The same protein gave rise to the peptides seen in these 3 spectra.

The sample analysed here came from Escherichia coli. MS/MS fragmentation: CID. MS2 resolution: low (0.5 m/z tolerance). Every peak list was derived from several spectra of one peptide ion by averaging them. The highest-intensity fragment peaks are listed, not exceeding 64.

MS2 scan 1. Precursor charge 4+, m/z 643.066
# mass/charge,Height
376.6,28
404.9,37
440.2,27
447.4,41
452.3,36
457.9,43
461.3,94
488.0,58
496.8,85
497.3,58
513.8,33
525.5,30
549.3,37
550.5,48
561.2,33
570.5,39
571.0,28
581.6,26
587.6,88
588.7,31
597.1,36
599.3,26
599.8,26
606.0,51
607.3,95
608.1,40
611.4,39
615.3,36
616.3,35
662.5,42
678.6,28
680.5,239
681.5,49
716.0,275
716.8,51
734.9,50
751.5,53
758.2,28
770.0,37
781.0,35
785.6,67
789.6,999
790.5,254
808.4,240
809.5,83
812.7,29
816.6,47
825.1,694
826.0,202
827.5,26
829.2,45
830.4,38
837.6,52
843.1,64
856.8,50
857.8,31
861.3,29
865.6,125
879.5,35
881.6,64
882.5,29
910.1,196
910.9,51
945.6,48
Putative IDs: {"VHSAATIAGIAFANAFLGVC[Carbamidomethyl]HSM[Oxidation]AH": 0.99}
Fragment ions:
- y4, 461.3
- y13++, 716.0
- y14++, 789.6
- y15++, 825.1
- y17++, 910.1
- y17+++, 607.3
- b8, 751.5
- b9, 808.4
- b11++, 496.8
- b7 or y12++, 680.5
- b9 isotope, 809.5

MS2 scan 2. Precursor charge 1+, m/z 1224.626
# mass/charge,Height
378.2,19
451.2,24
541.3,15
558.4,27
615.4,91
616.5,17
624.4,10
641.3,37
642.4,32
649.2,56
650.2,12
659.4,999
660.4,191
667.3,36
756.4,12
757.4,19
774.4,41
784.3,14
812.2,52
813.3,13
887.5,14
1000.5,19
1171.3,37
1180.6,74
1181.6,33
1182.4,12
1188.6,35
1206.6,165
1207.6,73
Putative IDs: {"Q[Gln->pyro-Glu]ILLDTYYGR": 0.99}
Fragment ions:
- y5, 659.4
- y6, 774.4
- p-H2O, 1206.6
- y5 isotope, 660.4

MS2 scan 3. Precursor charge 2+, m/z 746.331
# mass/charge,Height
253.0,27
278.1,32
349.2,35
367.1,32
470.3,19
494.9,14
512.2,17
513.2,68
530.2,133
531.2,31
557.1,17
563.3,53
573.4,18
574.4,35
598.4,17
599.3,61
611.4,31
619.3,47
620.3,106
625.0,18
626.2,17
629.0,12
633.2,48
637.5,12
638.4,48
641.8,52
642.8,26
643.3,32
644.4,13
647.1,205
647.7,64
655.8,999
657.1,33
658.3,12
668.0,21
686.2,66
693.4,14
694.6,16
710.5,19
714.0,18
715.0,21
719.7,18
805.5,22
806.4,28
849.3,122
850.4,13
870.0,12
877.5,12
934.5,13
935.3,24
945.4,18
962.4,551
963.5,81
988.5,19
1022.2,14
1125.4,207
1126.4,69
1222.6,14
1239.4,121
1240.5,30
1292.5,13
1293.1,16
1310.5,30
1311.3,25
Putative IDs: {"NHFASEYIYNAY": 0.99}
Fragment ions:
- y2, 253.0
- y3, 367.1
- y4, 530.2
- y5, 643.3
- y6, 806.4
- y7, 935.3
- b6, 686.2
- b7, 849.3
- b8, 962.4
- b9, 1125.4
- b9++, 563.3
- b10, 1239.4
- b10++, 620.3
- b11, 1310.5
- b11++, 655.8
- y3-H2O, 349.2
- y4-NH3, 513.2
- y4 isotope, 531.2
- y5 isotope, 644.4
- b7 isotope, 850.4
- b8 isotope, 963.5
- b9 isotope, 1126.4
- b11 isotope, 1311.3

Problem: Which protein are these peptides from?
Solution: Bifunctional aldehyde-alcohol dehydrogenase AdhE (adhE, P0A9Q7).

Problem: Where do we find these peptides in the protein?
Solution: NHFASEYIYNAY (69-80), VHSAATIAGIAFANAFLGVCHSMAH (703-727), QILLDTYYGR (856-865).

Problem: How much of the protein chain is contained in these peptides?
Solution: Residues covered: 47; residues in the protein: 891; coverage: 5%.